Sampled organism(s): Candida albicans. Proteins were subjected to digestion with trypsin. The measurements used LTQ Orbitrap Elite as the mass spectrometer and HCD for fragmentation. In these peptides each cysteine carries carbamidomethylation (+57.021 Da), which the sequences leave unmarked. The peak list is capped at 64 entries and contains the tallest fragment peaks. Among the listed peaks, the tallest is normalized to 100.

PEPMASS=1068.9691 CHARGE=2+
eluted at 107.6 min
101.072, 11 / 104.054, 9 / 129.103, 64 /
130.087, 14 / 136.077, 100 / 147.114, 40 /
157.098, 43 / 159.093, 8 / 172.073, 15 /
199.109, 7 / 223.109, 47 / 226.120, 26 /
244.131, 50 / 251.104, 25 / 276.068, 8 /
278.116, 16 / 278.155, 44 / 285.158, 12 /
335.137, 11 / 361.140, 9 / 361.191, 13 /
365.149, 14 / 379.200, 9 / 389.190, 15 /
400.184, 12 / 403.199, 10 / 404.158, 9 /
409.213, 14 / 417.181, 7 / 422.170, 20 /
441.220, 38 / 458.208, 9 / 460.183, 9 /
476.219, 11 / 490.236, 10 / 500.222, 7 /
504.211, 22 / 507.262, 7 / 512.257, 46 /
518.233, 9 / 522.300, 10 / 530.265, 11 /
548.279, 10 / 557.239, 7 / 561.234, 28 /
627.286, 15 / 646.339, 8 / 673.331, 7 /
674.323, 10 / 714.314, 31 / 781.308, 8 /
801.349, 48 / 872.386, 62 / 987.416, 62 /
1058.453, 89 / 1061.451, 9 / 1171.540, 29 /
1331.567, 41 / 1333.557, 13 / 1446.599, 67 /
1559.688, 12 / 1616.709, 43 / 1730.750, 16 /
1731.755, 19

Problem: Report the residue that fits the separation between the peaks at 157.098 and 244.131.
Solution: The gap is 87.033, which matches serine (S), residue mass 87.032.

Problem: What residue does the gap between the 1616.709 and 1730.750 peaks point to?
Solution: With a residue mass of 114.043, asparagine (N) matches the gap of 114.041.

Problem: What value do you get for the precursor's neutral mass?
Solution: It is 2135.924 Da, since (m/z − 1.00728) × 2 gives that value.

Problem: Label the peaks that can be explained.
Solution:
147.11 y1+ +K
278.16 y2+ +M
441.22 y3+ +Y
512.26 y4+ +A
627.29 y5+ +D
714.31 y6+ +S
801.35 y7+ +S
872.39 y8+ +A
987.42 y9+ +D
1058.45 y10+ +A
1171.54 y11+ +L
1331.57 y12+ +C
1446.60 y13+ +D
1559.69 y14+ +L
1616.71 y15+ +G
1730.75 y16+ +N
157.10 b2+ +GV
244.13 b3+ +S
130.09 y1-NH3+
226.12 b3-H2O+
504.21 b5-NH3+
561.23 b6-NH3+
673.33 b7-H2O+
674.32 b7-NH3+
129.10 a2+
172.07 int(NG)
223.11 int(SY-CO)
251.10 int(SY)
276.07 int(DC)
278.12 int(YN)
285.16 int(NGL)
335.14 int(YNG)
361.14 int(DASS)
365.15 int(SYN)
400.18 int(NGLD)
422.17 int(SYNG)
104.05 imm. M
136.08 imm. Y
1731.76 y16+ isotope

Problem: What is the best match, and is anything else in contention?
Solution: GVSYNGLDCLADASSDAYMK (high)

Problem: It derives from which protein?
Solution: ferric-chelate reductase (NADPH) (CAALFM_C700430WA, A0A1D8PQM2), residues 5 to 24.

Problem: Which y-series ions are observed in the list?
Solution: y1, y2, y3, y4, y5, y6, y7, y8, y9, y10, y11, y12, y13, y14, y15 and y16.

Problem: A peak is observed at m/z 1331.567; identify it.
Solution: m/z 1331.567 is labelled y12+, which refers to the last 12 residues (CLADASSDAYMK), charge 1+.